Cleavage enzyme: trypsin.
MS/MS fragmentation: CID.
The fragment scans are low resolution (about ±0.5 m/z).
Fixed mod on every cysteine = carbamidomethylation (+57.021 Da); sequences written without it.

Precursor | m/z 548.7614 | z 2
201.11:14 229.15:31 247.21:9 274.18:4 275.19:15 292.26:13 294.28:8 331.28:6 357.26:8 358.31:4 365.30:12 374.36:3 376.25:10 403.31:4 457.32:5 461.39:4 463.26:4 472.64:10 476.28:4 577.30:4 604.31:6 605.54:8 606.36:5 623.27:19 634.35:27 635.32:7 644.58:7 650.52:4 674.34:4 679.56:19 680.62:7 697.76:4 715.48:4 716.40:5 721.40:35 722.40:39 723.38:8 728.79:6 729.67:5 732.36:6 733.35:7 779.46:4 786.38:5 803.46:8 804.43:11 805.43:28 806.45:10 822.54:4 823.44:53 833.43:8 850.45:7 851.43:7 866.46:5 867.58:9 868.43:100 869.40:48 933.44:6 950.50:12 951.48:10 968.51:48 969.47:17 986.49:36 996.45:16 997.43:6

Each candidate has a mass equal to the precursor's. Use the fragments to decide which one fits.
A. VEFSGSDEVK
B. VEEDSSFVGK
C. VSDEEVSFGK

A
A count of matched b and y ions gives 11 for A, 5 for B and 2 for C.

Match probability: 0.99
Annotation:
m/z 201.11: a2+
m/z 229.15: b2+
m/z 357.26: y3-H2O+
m/z 376.25: b3+
m/z 463.26: b4+
m/z 577.30: y5+
m/z 634.35: y6+
m/z 635.32: y6+ isotope
m/z 721.40: y7+
m/z 722.40: b7+
m/z 723.38: b7+ isotope
m/z 833.43: b8-H2O+
m/z 850.45: y8-H2O+
m/z 868.43: y8+
m/z 869.40: y8+ isotope
m/z 950.50: b9+